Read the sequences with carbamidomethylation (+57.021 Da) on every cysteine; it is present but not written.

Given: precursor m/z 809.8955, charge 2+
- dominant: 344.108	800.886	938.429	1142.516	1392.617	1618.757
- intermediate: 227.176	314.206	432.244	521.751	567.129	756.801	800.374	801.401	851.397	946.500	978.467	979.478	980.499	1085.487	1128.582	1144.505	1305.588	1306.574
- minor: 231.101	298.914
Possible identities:
1) ILSYGFSGGNETAFR 0.90
Chemical formula: C73H107N19O23
Theoretical neutral mass: 1617.7787 Da
Mass error: -1.4 ppm
Intensity explained: 53%
Backbone bonds with an ion: 6 of 14
Protein: CubicO group peptidase, beta-lactamase class C family (SAMN05444388_11587, A0A1M5V194)
Residues: 305-319
Precursor neutral mass: 1617.776 Da
Order taken from the database: G8-R15
Peak identities: 851.40 -> y8, 938.43 -> y9, 1085.49 -> y10, 1142.52 -> y11, 1305.59 -> y12, 1392.62 -> y13, 227.18 -> b2, 314.21 -> b3, 978.47 -> b10-H2O, 800.89 -> precursor-H2O^2, 979.48 -> b10-H2O 13C

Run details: The biological source of the sample is Flavobacterium johnsoniae. Conditions of this sample: strain: CJ1827 (streptomycin-resistant derivative of ATCC 17061); material: cell lysate; medium: Casitone Yeast Extract (CYE); extract: anti-GFP co-immunoprecipitation after DSSO cross-linking. Protease used: trypsin. The instrument used was Q Exactive Plus. The peak lists were processed by MaxQuant, which moves fragments of known charge to their 1+ m/z.